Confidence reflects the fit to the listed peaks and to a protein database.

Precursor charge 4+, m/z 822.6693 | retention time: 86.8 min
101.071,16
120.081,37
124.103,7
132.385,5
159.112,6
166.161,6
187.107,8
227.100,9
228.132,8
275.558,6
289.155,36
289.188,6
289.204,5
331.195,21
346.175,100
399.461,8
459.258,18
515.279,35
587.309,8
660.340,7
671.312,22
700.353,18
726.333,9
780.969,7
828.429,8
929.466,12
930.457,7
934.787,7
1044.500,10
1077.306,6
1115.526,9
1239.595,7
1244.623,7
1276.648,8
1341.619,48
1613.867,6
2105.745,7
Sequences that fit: {"[Formyl]-LFGLGASLLTQASTLMSVQPEADTQGQPSPSK": "40%", "something else": "60%"}
Precursor neutral mass: 3286.648 Da
Ions assigned: y3 (331.195); y5 (515.279); y7 (700.353); y8 (828.429); y9 (929.466); y10 (1044.500); y11 (1115.526); y13 (1341.619); y13++ (671.312); b2 (289.155); b3 (346.175); b4 (459.258); b6 (587.309); y14-H2O++ (726.333); internal SV-CO (159.112); internal SV (187.107); internal PE (227.100); internal VQ (228.132); Imm-Q (101.071); Imm-F (120.081); y9 isotope (930.457)

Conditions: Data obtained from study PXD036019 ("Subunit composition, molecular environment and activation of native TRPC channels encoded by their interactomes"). Organisms in this study: Mus musculus and Rattus norvegicus. Sample details: material: brain plasma membrane-enriched fraction; genotype: TRPC1 knockout; treatment: affinity purification with anti-TRPC1 antibodies (1A+1B); extract: solubilised in ComplexioLyte CL-91. The peptides come from proteins digested with trypsin.